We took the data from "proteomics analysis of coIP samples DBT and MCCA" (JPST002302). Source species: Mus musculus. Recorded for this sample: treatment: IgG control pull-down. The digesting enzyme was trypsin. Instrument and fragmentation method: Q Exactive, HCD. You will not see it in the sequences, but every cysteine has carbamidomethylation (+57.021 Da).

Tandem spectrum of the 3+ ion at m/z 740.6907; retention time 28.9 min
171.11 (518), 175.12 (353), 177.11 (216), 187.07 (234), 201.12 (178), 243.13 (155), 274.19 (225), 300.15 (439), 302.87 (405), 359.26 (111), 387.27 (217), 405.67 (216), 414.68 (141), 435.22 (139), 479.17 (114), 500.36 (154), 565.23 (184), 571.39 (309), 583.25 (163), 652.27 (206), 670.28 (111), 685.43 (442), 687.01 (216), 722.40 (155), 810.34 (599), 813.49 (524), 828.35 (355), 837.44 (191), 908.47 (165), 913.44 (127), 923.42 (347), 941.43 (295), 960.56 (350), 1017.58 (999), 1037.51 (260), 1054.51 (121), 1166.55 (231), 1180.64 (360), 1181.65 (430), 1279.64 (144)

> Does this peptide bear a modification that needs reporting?
No, none.

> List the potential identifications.
- HGETSASASLLEEADYEALVK: 0.99

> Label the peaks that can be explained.
810.34 b9-H2O, 828.35 b9, 923.42 b10-H2O, 941.43 b10, 1037.51 y9, 1166.55 y10, 405.67 b9-H2O^2+, 652.27 b7-H2O, 837.44 y7, 565.23 b6-H2O, 908.47 y8, 583.25 b6, 722.40 y6, 1279.64 y11, 414.68 b9^2+, 913.44 a10, 1054.51 b11, 479.17 int. EADY, 670.28 b7, 359.26 y3
Apparently also in the isolation window: LGEYGFQNAILVR (2+), giving 171.11 b2, 175.12 y1, 274.19 y2, 300.15 b3, 387.27 y3, 500.36 y4, 571.39 y5, 685.43 y6, 813.49 y7, 960.56 y8, 1017.58 y9, 1180.64 y10